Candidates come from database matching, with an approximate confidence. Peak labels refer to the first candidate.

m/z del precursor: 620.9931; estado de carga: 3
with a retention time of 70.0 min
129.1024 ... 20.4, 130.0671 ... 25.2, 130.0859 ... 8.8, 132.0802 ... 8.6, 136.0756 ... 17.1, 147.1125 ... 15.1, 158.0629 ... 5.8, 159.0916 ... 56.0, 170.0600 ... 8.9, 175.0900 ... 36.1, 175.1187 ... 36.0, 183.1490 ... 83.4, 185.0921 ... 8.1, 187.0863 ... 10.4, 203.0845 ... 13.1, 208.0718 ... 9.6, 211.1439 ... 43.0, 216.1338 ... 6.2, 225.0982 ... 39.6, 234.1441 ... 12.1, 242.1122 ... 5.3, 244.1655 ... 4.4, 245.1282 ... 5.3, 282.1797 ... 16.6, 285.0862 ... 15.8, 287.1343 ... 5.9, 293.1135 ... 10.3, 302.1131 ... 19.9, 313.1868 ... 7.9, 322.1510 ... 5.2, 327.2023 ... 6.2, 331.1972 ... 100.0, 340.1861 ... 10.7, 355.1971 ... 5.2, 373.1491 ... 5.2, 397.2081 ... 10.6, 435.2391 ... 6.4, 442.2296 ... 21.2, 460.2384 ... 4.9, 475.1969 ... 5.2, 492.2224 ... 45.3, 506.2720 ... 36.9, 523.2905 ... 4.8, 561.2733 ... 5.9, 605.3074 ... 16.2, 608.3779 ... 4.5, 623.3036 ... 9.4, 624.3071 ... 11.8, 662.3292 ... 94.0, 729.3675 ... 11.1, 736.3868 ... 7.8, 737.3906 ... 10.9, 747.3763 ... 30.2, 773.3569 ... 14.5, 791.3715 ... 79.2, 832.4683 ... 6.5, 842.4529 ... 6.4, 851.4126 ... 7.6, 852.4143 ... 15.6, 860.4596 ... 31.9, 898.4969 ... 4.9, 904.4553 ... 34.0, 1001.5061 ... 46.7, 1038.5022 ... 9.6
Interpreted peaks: 175.1187: y1; 492.2224: y4; 605.3074: y5; 662.3292: y6; 791.3715: y7; 904.4553: y8; 1001.5061: y9; 225.0982: b2; 322.1510: b3; 435.2391: b4; 506.2720: b5; 747.3763: b8; 860.4596: b9; 287.1343: y2-NH3; 475.1969: y4-NH3; 773.3569: y7-H2O; 729.3675: b8-H2O; 842.4529: b9-H2O; 832.4683: a9; 183.1490: internal PL-CO; 185.0921: internal PS; 211.1439: internal PL; 242.1122: internal PSG; 282.1797: internal PLA; 340.1861: internal PLE; 355.1971: internal PSGL; 397.2081: internal PLEG; 523.2905: internal PLAPSG
Assignment: SHPLAPSGLPLEGIGMER, probability 99%
Molecular formula: C81H133N23O25S
Monoisotopic mass: 1859.9564 Da
Share of listed intensity explained: 58%
Bond coverage: 12 of 17
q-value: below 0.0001
From protein: Uncharacterized protein (BG04_2053, A0A0B6AX69)
Residues: 114-131
Taxon: Priestia megaterium
Measured neutral mass: 1859.957 Da
Stretches of unproven order: S1-H2, P6-G8, G15-E17
Probable second peptide in the scan: MAWDIYEPSK, 2+, precursor 620.29. Ions: 147.1125: y1; 203.0845: b2; 234.1441: y2; 331.1972: y3; 460.2384: y4; 623.3036: y5; 736.3868: y6; 851.4126: y7

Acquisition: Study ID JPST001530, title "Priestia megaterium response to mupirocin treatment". The material is from Priestia megaterium NBRC 15308 = ATCC 14581. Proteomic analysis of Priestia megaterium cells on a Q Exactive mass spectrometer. Conditions of this sample: strain: NBRC 15308 (ATCC 14581). Digestion enzyme: trypsin. The measurements were made on Q Exactive.